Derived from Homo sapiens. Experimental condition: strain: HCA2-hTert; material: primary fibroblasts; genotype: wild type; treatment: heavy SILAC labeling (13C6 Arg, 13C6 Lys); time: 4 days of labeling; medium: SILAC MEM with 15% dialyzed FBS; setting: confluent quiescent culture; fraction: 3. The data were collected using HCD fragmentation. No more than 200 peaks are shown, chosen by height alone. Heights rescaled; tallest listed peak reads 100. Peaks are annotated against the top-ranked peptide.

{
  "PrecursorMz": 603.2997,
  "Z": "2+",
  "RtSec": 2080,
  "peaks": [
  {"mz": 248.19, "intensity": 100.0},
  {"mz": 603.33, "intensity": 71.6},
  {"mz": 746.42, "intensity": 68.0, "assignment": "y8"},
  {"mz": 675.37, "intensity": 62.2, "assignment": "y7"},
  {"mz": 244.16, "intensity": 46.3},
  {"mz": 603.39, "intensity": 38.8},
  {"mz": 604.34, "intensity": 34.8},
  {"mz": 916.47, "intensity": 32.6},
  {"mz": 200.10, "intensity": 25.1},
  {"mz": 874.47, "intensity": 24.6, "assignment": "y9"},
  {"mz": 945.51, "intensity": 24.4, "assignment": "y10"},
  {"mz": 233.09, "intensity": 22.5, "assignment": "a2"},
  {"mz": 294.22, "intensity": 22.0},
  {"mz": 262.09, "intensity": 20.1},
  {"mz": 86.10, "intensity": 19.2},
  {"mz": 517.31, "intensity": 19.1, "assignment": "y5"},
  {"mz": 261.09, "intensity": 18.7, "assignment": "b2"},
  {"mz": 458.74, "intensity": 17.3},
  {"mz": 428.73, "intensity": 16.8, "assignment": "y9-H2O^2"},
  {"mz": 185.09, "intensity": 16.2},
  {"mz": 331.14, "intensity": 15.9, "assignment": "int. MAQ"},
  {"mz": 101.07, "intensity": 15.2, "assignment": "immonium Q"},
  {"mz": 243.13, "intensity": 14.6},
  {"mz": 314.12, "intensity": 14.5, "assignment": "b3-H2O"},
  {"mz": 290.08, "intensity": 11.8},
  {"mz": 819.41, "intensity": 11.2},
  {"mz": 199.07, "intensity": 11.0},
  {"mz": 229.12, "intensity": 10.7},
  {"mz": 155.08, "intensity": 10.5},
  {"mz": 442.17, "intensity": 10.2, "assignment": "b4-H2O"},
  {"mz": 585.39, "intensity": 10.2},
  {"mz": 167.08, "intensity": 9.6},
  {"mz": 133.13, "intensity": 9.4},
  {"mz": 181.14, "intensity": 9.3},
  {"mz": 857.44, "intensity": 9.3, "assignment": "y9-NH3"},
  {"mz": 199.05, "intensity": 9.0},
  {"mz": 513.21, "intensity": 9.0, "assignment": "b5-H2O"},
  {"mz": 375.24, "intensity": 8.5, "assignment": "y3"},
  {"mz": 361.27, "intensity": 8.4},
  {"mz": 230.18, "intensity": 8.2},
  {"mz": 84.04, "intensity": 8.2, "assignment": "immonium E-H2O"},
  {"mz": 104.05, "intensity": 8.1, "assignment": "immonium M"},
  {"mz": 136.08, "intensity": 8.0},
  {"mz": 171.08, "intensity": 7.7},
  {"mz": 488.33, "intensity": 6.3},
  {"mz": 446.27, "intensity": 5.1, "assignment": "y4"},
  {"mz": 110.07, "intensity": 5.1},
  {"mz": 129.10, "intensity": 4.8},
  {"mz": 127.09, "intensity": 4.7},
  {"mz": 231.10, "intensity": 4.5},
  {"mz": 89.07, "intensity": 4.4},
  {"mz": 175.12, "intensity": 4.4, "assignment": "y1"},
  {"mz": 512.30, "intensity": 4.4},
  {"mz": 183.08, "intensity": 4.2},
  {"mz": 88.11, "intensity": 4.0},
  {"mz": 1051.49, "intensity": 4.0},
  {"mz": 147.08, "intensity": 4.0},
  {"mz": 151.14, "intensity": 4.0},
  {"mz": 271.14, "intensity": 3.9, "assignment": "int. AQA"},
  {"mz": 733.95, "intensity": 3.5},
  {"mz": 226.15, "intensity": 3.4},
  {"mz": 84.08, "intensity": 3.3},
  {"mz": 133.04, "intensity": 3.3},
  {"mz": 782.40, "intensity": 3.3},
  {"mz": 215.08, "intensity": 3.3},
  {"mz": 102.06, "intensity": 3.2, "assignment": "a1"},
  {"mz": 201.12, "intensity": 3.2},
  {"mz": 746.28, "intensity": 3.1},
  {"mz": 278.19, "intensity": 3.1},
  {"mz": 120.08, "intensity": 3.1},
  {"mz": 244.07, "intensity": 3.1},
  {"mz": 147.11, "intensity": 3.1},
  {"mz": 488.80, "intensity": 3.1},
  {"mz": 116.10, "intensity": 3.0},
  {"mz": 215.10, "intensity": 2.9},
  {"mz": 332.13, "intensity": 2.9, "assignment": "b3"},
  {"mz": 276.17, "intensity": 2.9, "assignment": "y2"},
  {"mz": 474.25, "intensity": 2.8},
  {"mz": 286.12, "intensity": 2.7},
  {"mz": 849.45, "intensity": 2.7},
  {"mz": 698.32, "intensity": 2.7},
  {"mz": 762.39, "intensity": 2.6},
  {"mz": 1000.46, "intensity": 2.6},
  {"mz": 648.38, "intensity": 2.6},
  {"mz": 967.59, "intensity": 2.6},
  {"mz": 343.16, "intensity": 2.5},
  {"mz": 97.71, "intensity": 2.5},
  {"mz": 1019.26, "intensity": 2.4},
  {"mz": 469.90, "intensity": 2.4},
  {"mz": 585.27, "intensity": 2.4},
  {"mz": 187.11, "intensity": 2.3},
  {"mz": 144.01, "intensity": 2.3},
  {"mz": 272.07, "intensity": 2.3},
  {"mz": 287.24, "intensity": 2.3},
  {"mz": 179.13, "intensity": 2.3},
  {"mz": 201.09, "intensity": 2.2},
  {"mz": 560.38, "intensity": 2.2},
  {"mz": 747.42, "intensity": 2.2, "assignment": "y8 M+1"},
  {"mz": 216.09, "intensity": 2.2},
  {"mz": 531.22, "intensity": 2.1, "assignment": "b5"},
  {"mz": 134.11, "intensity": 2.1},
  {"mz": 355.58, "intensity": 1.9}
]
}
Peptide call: EMAQAASAAVTR
Estimated confidence: very strong, 99%
Runners-up: none
Elemental formula: C48H84N16O18S; Theoretical neutral mass: 1204.5870 Da; Mass error: -1.8 ppm; Backbone bonds with an ion: 9 of 11; Protein: Valine--tRNA ligase (VARS1, P26640); Location: 684-695; Protein's organism: Homo sapiens; Precursor neutral mass: 1204.585 Da